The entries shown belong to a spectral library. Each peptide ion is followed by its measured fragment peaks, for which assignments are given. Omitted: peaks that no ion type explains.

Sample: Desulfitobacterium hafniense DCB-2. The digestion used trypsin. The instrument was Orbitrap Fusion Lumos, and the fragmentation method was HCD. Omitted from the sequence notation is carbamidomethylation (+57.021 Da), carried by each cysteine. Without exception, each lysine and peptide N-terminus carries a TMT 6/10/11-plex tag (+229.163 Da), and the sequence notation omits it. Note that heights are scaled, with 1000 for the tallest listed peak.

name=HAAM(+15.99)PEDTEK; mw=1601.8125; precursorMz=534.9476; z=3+
#m/e | I | Annotation
184.12 | 96 | b1^2
199.11 | 320 | int PE-CO
219.64 | 323 | b2^2
227.10 | 222 | int PE
230.17 | 399 | whole tag
255.16 | 560 | b3^2
328.67 | 445 | b4^2
339.24 | 85 | a1
342.13 | 188 | int PED
367.23 | 459 | b1
376.28 | 437 | y1
410.27 | 62 | a2
438.27 | 525 | b2
474.25 | 81 | y6^2
481.31 | 75 | a3
487.31 | 65 | y2-H2O
505.32 | 313 | y2
509.31 | 1000 | b3
588.36 | 62 | y3-H2O
592.34 | 349 | b4-CH4SO
606.37 | 455 | y3
656.34 | 443 | b4
703.39 | 68 | y4-H2O
721.40 | 652 | y4
832.43 | 165 | y5-H2O
850.44 | 231 | y5
947.49 | 324 | y6
$$$$
Chance of being right: 99%

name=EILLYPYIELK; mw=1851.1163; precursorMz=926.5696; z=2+
#m/e | I | Annotation
136.08 | 96 | imm Y
227.18 | 64 | int IL
230.17 | 716 | whole tag
233.13 | 136 | int YP-CO
243.13 | 56 | int IE
261.12 | 186 | int YP
331.22 | 227 | a1
359.21 | 880 | b1
374.21 | 61 | int LYP
376.28 | 499 | y1
444.30 | 244 | a2
472.30 | 682 | b2
489.36 | 272 | y2
503.25 | 81 | int PYIE
557.39 | 127 | a3
585.38 | 1000 | b3
618.40 | 218 | y3
670.47 | 64 | a4
698.47 | 714 | b4
731.49 | 118 | y4
833.53 | 120 | a5
861.53 | 266 | b5
894.55 | 41 | y5
991.60 | 429 | y6
992.61 | 498 | y6 iso1
1154.67 | 150 | y7
$$$$
Chance of being right: 99%

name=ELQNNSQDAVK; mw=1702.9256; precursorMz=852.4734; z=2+
#m/e | I | Annotation
230.17 | 1000 | whole tag
331.22 | 451 | a1
359.21 | 952 | b1
376.28 | 859 | y1
444.30 | 215 | a2
472.30 | 527 | b2
475.35 | 308 | y2
546.38 | 877 | y3
572.36 | 153 | a3
600.36 | 448 | b3
661.41 | 260 | y4
686.41 | 88 | a4
714.40 | 321 | b4
789.47 | 123 | y5
800.45 | 103 | a5
828.44 | 343 | b5
843.96 | 335 | parent-NH3^2
876.50 | 196 | y6
887.48 | 76 | a6
915.48 | 166 | b6
990.55 | 193 | y7
1043.54 | 145 | b7
1104.59 | 222 | y8
1141.54 | 272 | b8-NH3
1158.56 | 842 | b8
1212.57 | 96 | b9-NH3
1215.62 | 87 | y9-NH3
1229.60 | 318 | b9
1232.65 | 123 | y9
1328.67 | 202 | b10
1345.73 | 138 | y10
$$$$
Chance of being right: 99%

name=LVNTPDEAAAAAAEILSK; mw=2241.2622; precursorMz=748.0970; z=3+
#m/e | I | Annotation
115.09 | 59 | int AA-CO
143.08 | 135 | int AA
201.09 | 107 | int EA
213.09 | 181 | int PD
214.12 | 114 | int VN
230.17 | 248 | whole tag
272.13 | 73 | int EAA
314.14 | 60 | int TPD
342.13 | 413 | int PDE
343.26 | 88 | b1
376.28 | 532 | y1
413.17 | 186 | int PDEA
442.33 | 155 | b2
463.31 | 946 | y2
556.37 | 266 | b3
576.40 | 720 | y3
629.42 | 83 | a4
639.41 | 112 | b4-H2O
657.42 | 1000 | b4
689.48 | 312 | y4
818.52 | 215 | y5
869.50 | 276 | b6
889.56 | 194 | y6
960.60 | 109 | y7
998.54 | 256 | b7
1031.64 | 53 | y8
1069.58 | 182 | b8
1140.62 | 129 | b9
1211.65 | 82 | b10
$$$$
Chance of being right: 99%